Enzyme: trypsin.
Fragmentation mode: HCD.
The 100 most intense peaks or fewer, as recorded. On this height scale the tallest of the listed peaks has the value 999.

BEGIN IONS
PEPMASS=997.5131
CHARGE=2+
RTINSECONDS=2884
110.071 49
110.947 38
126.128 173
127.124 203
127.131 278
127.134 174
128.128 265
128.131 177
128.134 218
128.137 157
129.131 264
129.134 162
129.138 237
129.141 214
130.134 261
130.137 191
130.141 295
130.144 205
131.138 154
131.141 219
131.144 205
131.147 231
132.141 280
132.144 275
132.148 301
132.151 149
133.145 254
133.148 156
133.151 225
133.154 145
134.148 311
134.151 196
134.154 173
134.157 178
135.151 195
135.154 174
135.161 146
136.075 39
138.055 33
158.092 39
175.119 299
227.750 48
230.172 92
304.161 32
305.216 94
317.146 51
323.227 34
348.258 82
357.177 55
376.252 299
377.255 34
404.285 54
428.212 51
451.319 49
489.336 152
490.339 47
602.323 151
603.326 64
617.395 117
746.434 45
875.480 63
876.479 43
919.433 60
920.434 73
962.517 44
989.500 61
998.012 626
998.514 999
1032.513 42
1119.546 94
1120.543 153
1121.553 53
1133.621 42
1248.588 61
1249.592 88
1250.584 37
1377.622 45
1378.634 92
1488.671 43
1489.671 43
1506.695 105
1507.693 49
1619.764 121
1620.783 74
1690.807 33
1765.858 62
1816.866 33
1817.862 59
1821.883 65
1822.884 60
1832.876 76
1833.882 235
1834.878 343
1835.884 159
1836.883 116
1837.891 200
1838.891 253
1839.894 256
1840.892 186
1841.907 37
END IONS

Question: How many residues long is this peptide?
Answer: It contains 15 residues.

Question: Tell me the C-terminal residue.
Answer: That is arginine (R).

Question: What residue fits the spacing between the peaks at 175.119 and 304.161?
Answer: For a gap of 129.042, the match is glutamate (E), with residue mass 129.043.

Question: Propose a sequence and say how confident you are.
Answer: [+304.2071]-ALQEESLGMEAQVER
Confidence: 99%

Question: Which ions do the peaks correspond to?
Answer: 126.128 tag reporter, 127.124 tag reporter, 127.131 tag reporter, 127.134 tag reporter, 128.128 tag reporter, 128.131 tag reporter, 128.134 tag reporter, 128.137 tag reporter, 129.131 tag reporter, 129.134 tag reporter, 129.138 tag reporter, 129.141 tag reporter, 130.134 tag reporter, 130.137 tag reporter, 130.141 tag reporter, 130.144 tag reporter, 131.138 tag reporter, 131.141 tag reporter, 131.144 tag reporter, 131.147 tag reporter, 132.141 tag reporter, 132.144 tag reporter, 132.148 tag reporter, 132.151 tag reporter, 133.145 tag reporter, 133.148 tag reporter, 133.151 tag reporter, 133.154 tag reporter, 134.148 tag reporter, 134.151 tag reporter, 134.154 tag reporter, 134.157 tag reporter, 135.151 tag reporter, 135.154 tag reporter, 135.161 tag reporter, 158.092 y1-NH3, 175.119 y1, 304.161 y2, 305.216 whole tag, 348.258 a1, 357.177 internal-QVE, 376.252 b1, 377.255 b1 M+1, 428.212 internal-EAQV, 489.336 b2, 490.339 b2 M+1, 602.323 y5, 603.326 y5 M+1, 617.395 b3, 746.434 b4, 875.480 b5, 876.479 b5 M+1, 919.433 y8, 962.517 b6, 1032.513 y9, 1119.546 y10, 1248.588 y11, 1249.592 y11 M+1, 1377.622 y12, 1488.671 y13-NH3, 1489.671 y13-NH3 M+1

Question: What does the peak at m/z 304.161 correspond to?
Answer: At m/z 304.161 the ion is y2, which denotes the last 2 residues (ER), charge 1+.

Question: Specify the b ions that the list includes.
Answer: b1, b2, b3, b4, b5 and b6.